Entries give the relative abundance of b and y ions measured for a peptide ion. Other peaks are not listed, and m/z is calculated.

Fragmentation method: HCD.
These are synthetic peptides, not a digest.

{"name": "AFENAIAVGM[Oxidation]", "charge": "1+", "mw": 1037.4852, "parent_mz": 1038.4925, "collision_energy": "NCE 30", "msms": [[166.053, 7.0, "y1"], [219.113, 11.0, "b2"], [223.075, 46.0, "y2"], [322.143, 17.0, "y3"], [348.155, 13.0, "b3"], [393.180, 24.0, "y4"], [462.198, 33.0, "b4"], [506.264, 9.0, "y5"], [533.235, 100.0, "b5"], [646.320, 30.0, "b6"], [717.357, 17.0, "b7"]]}

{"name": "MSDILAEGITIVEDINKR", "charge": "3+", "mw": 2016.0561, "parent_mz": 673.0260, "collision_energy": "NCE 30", "msms": [[175.119, 8.0, "y1"], [219.080, 22.0, "b2"], [334.107, 66.0, "b3"], [417.257, 3.0, "y3"], [437.243, 2.0, "y7^2"], [447.191, 14.0, "b4"], [530.341, 11.0, "y4"], [544.309, 11.0, "y9^2"], [560.275, 6.0, "b5"], [600.851, 6.0, "y10^2"], [629.362, 26.0, "y11^2"], [645.368, 14.0, "y5"], [693.883, 30.0, "y12^2"], [729.402, 89.0, "y13^2"], [774.410, 27.0, "y6"], [785.944, 100.0, "y14^2"], [842.486, 21.0, "y15^2"], [873.479, 45.0, "y7"], [899.999, 25.0, "y16^2"], [943.515, 39.0, "y17^2"], [986.563, 23.0, "y8"], [1087.611, 54.0, "y9"], [1200.695, 2.0, "y10"], [1257.716, 15.0, "y11"], [1386.759, 7.0, "y12"], [1457.796, 5.0, "y13"]]}

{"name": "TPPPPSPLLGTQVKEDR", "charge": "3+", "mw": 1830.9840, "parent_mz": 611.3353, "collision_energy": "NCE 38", "msms": [[175.119, 35.0, "y1"], [199.108, 27.0, "b2"], [274.145, 3.0, "y4^2"], [290.146, 18.0, "y2"], [296.160, 9.0, "b3"], [323.680, 4.0, "y5^2"], [387.709, 1.0, "y6^2"], [419.188, 9.0, "y3"], [438.233, 4.0, "y7^2"], [466.743, 5.0, "y8^2"], [523.285, 14.0, "y9^2"], [547.283, 24.0, "y4"], [579.828, 5.0, "y10^2"], [628.354, 49.0, "y11^2"], [646.352, 22.0, "y5"], [671.870, 14.0, "y12^2"], [720.396, 24.0, "y13^2"], [768.923, 100.0, "y14^2"], [774.410, 10.0, "y6"], [787.435, 5.0, "b8"], [817.449, 15.0, "y15^2"], [875.458, 13.0, "y7"], [932.480, 55.0, "y8"], [1045.564, 26.0, "y9"], [1158.648, 7.0, "y10"], [1255.700, 25.0, "y11"], [1342.733, 11.0, "y12"], [1439.785, 25.0, "y13"], [1536.838, 3.0, "y14"]]}

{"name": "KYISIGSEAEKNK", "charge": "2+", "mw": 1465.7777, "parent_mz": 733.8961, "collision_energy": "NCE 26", "msms": [[147.113, 11.0, "y1"], [261.156, 48.0, "y2"], [292.166, 35.0, "b2"], [389.251, 25.0, "y3"], [405.250, 55.0, "b3"], [488.259, 3.0, "y9^2"], [492.282, 21.0, "b4"], [518.293, 9.0, "y4"], [531.775, 7.0, "y10^2"], [588.317, 28.0, "y11^2"], [589.330, 16.0, "y5"], [605.366, 53.0, "b5"], [660.843, 34.0, "b12^2"], [662.387, 10.0, "b6"], [669.849, 100.0, "y12^2"], [718.373, 10.0, "y6"], [749.419, 5.0, "b7"], [805.405, 16.0, "y7"], [862.427, 94.0, "y8"], [878.462, 8.0, "b8"], [949.499, 8.0, "b9"], [975.511, 26.0, "y9"], [1062.543, 89.0, "y10"], [1078.542, 24.0, "b10"], [1175.627, 61.0, "y11"], [1206.636, 25.0, "b11"], [1320.679, 7.0, "b12"], [1338.690, 32.0, "y12"]]}

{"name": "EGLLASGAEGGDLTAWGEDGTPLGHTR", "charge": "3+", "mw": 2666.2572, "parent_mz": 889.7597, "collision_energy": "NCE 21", "msms": [[187.071, 7.0, "b2"], [300.155, 25.6, "b3"], [340.696, 4.7, "y6^2"], [413.239, 11.6, "b4"], [484.277, 18.6, "b5"], [570.276, 2.3, "y11^2"], [571.309, 4.7, "b6"], [628.330, 2.3, "b7"], [663.315, 4.7, "y12^2"], [680.384, 7.0, "y6"], [699.367, 4.7, "b8"], [828.410, 7.0, "b9"], [838.453, 4.7, "y8"], [891.924, 4.7, "y17^2"], [920.435, 25.6, "y18^2"], [984.956, 20.9, "y19^2"], [1020.474, 16.3, "y20^2"], [1048.985, 48.8, "y21^2"], [1092.501, 100.0, "y22^2"], [1139.544, 9.3, "y11"], [1184.562, 16.3, "y24^2"], [1325.623, 4.7, "y12"]]}

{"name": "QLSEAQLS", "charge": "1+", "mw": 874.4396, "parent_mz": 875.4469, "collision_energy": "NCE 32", "msms": [[106.050, 10.0, "y1"], [219.134, 8.0, "y2"], [242.150, 79.0, "b2"], [329.182, 56.0, "b3"], [347.193, 15.0, "y3"], [418.230, 14.0, "y4"], [458.225, 28.0, "b4"], [529.262, 100.0, "b5"], [657.320, 41.0, "b6"], [770.404, 16.0, "b7"]]}